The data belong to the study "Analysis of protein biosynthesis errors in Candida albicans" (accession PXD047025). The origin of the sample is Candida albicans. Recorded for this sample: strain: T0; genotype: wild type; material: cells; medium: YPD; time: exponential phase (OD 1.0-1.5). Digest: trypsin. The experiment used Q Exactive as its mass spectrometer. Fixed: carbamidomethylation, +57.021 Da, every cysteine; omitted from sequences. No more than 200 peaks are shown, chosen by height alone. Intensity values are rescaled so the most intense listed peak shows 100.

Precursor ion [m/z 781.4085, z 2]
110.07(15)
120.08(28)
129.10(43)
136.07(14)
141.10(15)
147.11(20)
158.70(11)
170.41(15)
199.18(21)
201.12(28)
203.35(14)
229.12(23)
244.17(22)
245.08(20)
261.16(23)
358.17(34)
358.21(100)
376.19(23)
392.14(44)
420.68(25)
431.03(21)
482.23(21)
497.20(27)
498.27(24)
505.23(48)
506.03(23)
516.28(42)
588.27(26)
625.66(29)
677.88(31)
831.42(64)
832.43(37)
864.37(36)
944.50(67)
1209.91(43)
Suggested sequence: IDEFLLSLDGTPNK (secure, 99%)
Mods: none
Calculated monoisotopic mass: 1560.8035 Da
Matched intensity: 57%
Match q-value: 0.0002
Organism: Candida albicans
Observed mass: 1560.802 Da
Annotation: 120.08 -> imm(F) | 129.10 -> y1-H2O | 147.11 -> y1 | 201.12 -> a2 | 229.12 -> b2 | 245.08 -> internal-DE | 261.16 -> y2 | 358.17 -> b3 | 358.21 -> y3 | 392.14 -> internal-DEF | 498.27 -> y5-H2O | 505.23 -> b4 | 516.28 -> y5 | 831.42 -> y8 | 944.50 -> y9